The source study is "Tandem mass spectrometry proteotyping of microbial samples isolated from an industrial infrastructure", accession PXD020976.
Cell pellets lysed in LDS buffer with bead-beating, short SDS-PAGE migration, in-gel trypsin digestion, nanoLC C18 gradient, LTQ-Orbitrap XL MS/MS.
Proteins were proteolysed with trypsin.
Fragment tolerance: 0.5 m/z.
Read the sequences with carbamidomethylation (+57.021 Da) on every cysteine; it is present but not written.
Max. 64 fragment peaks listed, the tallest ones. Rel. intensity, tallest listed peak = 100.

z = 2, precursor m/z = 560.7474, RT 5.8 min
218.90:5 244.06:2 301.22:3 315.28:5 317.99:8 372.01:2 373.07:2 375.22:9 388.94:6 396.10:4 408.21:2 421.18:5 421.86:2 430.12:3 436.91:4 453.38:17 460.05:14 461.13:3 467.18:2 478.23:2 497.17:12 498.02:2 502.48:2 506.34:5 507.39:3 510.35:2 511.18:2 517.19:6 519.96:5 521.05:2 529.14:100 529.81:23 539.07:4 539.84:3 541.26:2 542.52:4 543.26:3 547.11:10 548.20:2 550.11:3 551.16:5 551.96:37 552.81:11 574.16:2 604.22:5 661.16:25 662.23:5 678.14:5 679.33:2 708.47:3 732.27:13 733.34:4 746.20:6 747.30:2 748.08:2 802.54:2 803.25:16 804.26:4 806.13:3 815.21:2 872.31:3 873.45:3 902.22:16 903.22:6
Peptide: M[Oxidation]TGHMGDVTR 98%
Formula: C43H73N15O16S2; Precursor error: +0.1 ppm; Backbone bonds with an ion: 5 of 9; Source protein: Large ribosomal subunit protein uL3 (rplC, B2UEL9); Protein positions: 164-173
Interpreted peaks:
* 375.22 = y3
* 529.14 = y5-H2O
* 547.11 = y5
* 548.20 = y5 13C
* 551.96 = precursor-H2O^2
* 574.16 = b5
* 661.16 = y6-NH3
* 662.23 = y6-NH3 13C
* 678.14 = y6
* 679.33 = y6 13C
* 746.20 = b7
* 747.30 = b7 13C
* 815.21 = y7
* 872.31 = y8